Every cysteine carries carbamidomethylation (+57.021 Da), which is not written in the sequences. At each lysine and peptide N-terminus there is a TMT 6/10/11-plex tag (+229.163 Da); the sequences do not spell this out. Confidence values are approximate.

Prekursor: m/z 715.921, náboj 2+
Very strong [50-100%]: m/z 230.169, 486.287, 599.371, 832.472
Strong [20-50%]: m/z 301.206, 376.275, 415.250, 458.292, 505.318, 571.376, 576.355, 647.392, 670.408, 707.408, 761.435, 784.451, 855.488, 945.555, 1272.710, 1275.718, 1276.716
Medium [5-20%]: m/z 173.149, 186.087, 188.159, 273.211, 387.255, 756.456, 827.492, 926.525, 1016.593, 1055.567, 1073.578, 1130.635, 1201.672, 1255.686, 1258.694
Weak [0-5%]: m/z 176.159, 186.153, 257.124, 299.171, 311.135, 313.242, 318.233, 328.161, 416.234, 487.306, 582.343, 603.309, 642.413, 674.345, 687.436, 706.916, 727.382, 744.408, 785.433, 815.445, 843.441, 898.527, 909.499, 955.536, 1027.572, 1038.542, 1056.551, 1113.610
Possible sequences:
  ANAIANAAEK (almost certain)
PTMs: only the fixed ones
Molecular formula: C56[13C]8H109N15[15N]2O19
Calculated mass: 1429.8295 Da
Bond coverage: 9 of 9
Precursor neutral mass: 1429.827 Da
Fragment ions:
NA internal: 186.087
cleaved tag: 230.169
ANA internal: 257.124
a1: 273.211
NAI internal: 299.171
b1: 301.206
ANAA internal: 328.161
y1: 376.275
a2: 387.255
b2: 415.250
a3: 458.292
b3: 486.287
y2-H2O: 487.306
y2: 505.318
a4: 571.376
y3: 576.355
b4-NH3: 582.343
b4: 599.371
a5: 642.413
y4: 647.392
b5: 670.408
precursor-H2O^2: 706.916
precursor-NH3^2: 707.408
y5-NH3: 744.408
a6: 756.456
y5: 761.435
b6: 784.451
y6-NH3: 815.445
a7: 827.492
y6: 832.472
b7: 855.488
a8: 898.527
b8-NH3: 909.499
b8: 926.525
y7: 945.555
y8: 1016.593
a9: 1027.572
b9-NH3: 1038.542
b9: 1055.567
y9-NH3: 1113.610
y9: 1130.635

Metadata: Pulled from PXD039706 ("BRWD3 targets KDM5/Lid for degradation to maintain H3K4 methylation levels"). The biological material was derived from Drosophila melanogaster. Conditions of this sample: material: embryos; time: 18-24 h after egg laying; extract: anti-HA immunoprecipitation; mixed conditions: BRWD3-HA IP and Oregon-R control IP, 3 replicates each. The proteins had been digested by trypsin. MS instrument: Orbitrap Fusion | fragmentation: HCD.